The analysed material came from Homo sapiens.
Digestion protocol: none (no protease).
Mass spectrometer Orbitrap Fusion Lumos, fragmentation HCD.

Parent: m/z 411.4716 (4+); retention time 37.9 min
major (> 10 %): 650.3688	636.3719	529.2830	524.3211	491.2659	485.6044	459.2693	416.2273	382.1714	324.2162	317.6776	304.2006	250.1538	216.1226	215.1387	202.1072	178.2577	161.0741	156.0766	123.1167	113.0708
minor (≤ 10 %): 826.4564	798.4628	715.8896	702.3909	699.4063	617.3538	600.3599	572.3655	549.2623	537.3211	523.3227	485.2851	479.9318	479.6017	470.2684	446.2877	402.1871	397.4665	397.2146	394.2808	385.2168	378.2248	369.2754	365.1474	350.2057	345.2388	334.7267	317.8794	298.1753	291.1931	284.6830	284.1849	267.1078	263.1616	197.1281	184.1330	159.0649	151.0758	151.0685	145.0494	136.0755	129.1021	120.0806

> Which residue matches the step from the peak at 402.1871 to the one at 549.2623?
The gap comes to 147.0752. The residue that fits is phenylalanine (F), residue mass 147.0684.

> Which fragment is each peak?
156.0766 (y1); 382.1714 (y3); 491.2659 (y8²⁺); 485.6044 (y12³⁺); 529.2830 (y13³⁺); 397.2146 (y13⁴⁺); 402.1871 (b4); 549.2623 (b5); 267.1078 (y2-H2O); 161.0741 (a2); 600.3599 (internal-PRKAF); 120.0806 (Imm-F); 397.4665 (y13⁴⁺+i)

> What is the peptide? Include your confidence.
GMGRFIPRKAFPEH - 99%